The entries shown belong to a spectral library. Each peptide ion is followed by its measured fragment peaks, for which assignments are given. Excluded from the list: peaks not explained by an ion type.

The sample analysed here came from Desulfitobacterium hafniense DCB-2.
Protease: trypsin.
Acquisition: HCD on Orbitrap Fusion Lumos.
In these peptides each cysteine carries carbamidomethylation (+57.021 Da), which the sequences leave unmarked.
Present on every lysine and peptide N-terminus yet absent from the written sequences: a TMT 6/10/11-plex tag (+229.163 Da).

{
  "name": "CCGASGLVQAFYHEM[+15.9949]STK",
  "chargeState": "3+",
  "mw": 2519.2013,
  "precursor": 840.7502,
  "m_z": [101.072, 110.072, 120.082, 136.077, 200.105, 228.136, 230.172, 239.116, 267.111, 273.137, 301.132, 362.209, 376.279, 390.205, 430.176, 448.202, 457.255, 477.328, 489.254, 522.241, 550.237, 564.361, 607.258, 647.399, 650.303, 678.296, 711.395, 765.328, 776.442, 804.339, 822.350, 907.439, 913.501, 935.435, 977.501, 1006.508, 1034.505, 1076.566, 1162.564, 1205.603, 1223.635, 1233.600, 1294.670, 1352.676, 1380.670, 1381.671, 1543.733],
  "int": [5, 43, 14, 15, 7, 12, 35, 7, 15, 8, 18, 6, 22, 16, 8, 4, 21, 22, 8, 5, 7, 38, 15, 52, 7, 25, 6, 24, 73, 5, 98, 28, 42, 100, 8, 6, 58, 21, 33, 5, 11, 25, 9, 7, 13, 15, 12],
  "label": ["imm Q", "imm H", "imm F", "imm Y", "QA internal", "VQ internal", "cleaved tag", "HE-CO internal", "HE internal", "YH-CO internal", "YH internal", "a(1)", "y(1)", "b(1)", "YHE internal", "FYH internal", "y(6)-CH4SO(2+)", "y(2)", "y(6)(2+)", "a(2)", "b(2)", "y(3)", "b(3)", "y(4)-CH4SO", "a(4)", "b(4)", "y(4)", "b(5)", "y(5)-CH4SO", "b(6)-H2O", "b(6)", "a(7)", "y(6)-CH4SO", "b(7)", "y(6)", "a(8)", "b(8)", "y(7)-CH4SO", "b(9)", "a(10)", "y(8)-CH4SO", "b(10)", "y(9)-CH4SO", "a(11)", "b(11)", "b(11) 13C", "b(12)"]
}
Assignment confidence: almost certain

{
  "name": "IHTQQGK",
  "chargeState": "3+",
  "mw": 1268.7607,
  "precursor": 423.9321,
  "m_z": [101.072, 110.072, 212.105, 217.154, 230.116, 230.172, 239.116, 240.663, 282.182, 291.187, 315.263, 343.258, 346.212, 355.217, 376.280, 433.302, 452.323, 480.318, 543.352, 544.335, 553.372, 561.362, 563.356, 581.367, 672.395, 689.421, 709.426],
  "int": [16, 50, 5, 3, 7, 100, 5, 34, 30, 11, 50, 100, 9, 4, 29, 90, 20, 65, 7, 38, 6, 42, 18, 12, 24, 7, 4],
  "label": ["imm Q", "imm H", "TQ-H2O internal", "y(2)(2+)", "TQ internal", "cleaved tag", "HT internal", "b(2)(2+)", "b(3)-H2O(2+)", "b(3)(2+)", "a(1)", "b(1)", "b(4)-H2O(2+)", "b(4)(2+)", "y(1)", "y(2)", "a(2)", "b(2)", "y(3)-H2O", "y(3)-NH3", "a(3)", "y(3)", "b(3)-H2O", "b(3)", "y(4)-NH3", "y(4)", "b(4)"]
}
Assignment confidence: almost certain

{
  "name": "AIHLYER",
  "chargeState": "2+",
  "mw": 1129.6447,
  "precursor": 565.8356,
  "m_z": [110.072, 112.088, 136.077, 158.094, 175.120, 223.157, 230.172, 251.152, 265.121, 273.215, 287.138, 293.116, 301.210, 304.164, 332.724, 364.237, 386.300, 414.295, 450.202, 467.229, 478.778, 523.360, 543.261, 551.355, 580.314, 636.446, 664.440, 700.346, 717.373, 827.504, 830.458],
  "int": [54, 5, 22, 12, 76, 18, 55, 34, 10, 21, 10, 10, 56, 8, 14, 10, 18, 72, 12, 13, 6, 22, 6, 100, 16, 6, 29, 7, 29, 11, 17],
  "label": ["imm H", "imm R-NH3", "imm Y", "y(1)-NH3", "y(1)", "IH-CO internal", "cleaved tag", "IH internal", "YE-CO internal", "a(1)", "y(2)-NH3", "YE internal", "b(1)", "y(2)", "b(4)(2+)", "IHL internal", "a(2)", "b(2)", "y(3)-NH3", "y(3)", "b(6)(2+)", "a(3)", "HLYE internal", "b(3)", "y(4)", "a(4)", "b(4)", "y(5)-NH3", "y(5)", "b(5)", "y(6)"]
}
Assignment confidence: almost certain

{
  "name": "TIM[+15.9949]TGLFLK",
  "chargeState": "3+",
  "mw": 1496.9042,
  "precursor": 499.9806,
  "m_z": [120.082, 230.172, 233.167, 261.162, 303.226, 331.221, 359.253, 376.280, 416.311, 444.307, 489.365, 527.345, 591.343, 628.393, 636.434, 685.415, 692.392, 721.418, 731.402, 749.414, 749.519, 798.499, 806.542, 834.503, 862.499, 1009.568],
  "int": [65, 35, 15, 3, 4, 18, 2, 100, 14, 57, 80, 5, 15, 6, 52, 27, 7, 3, 5, 53, 8, 12, 3, 12, 21, 3],
  "label": ["imm F", "cleaved tag", "LF-CO internal", "LF internal", "a(1)", "b(1)", "y(1)-NH3", "y(1)", "a(2)", "b(2)", "y(2)", "b(3)-CH4SO", "b(3)", "b(4)-CH4SO", "y(3)", "b(5)-CH4SO", "b(4)", "a(5)", "b(5)-H2O", "b(5)", "y(4)", "b(6)-CH4SO", "y(5)", "a(6)", "b(6)", "b(7)"]
}
Assignment confidence: almost certain

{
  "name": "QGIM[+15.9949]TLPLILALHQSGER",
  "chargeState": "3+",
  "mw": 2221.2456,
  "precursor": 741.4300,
  "m_z": [415.255, 528.338, 675.376, 713.338, 776.421, 889.510, 897.458, 1010.545, 1123.630, 1333.769, 1334.770],
  "int": [40, 51, 44, 53, 68, 67, 100, 90, 47, 67, 92],
  "label": ["b(2)", "b(3)", "b(4)", "y(6)", "b(5)", "b(6)", "y(8)", "y(9)", "y(10)", "y(12)", "y(12) 13C"]
}
Assignment confidence: almost certain

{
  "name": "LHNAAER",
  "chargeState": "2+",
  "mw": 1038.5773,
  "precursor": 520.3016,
  "m_z": [102.056, 110.072, 112.088, 158.094, 175.121, 230.172, 252.111, 287.137, 315.262, 323.149, 333.203, 343.258, 349.176, 358.176, 368.723, 375.202, 394.187, 446.240, 452.322, 480.318, 511.788, 543.256, 560.283, 594.362, 637.402, 665.399, 680.317, 697.343, 708.444, 736.436, 837.486, 865.480],
  "int": [7, 41, 9, 17, 100, 96, 24, 10, 33, 9, 54, 37, 8, 8, 8, 10, 6, 13, 11, 40, 7, 9, 30, 28, 6, 27, 7, 61, 8, 20, 6, 21],
  "label": ["imm E", "imm H", "imm R-NH3", "y(1)-NH3", "y(1)", "cleaved tag", "HN internal", "y(2)-NH3", "a(1)", "HNA internal", "b(4)(2+)", "b(1)", "y(6)(2+)", "y(3)-NH3", "b(5)(2+)", "y(3)", "HNAA internal", "y(4)", "a(2)", "b(2)", "precursor-NH3(2+)", "y(5)-NH3", "y(5)", "b(3)", "a(4)", "b(4)", "y(6)-NH3", "y(6)", "a(5)", "b(5)", "a(6)", "b(6)"]
}
Assignment confidence: almost certain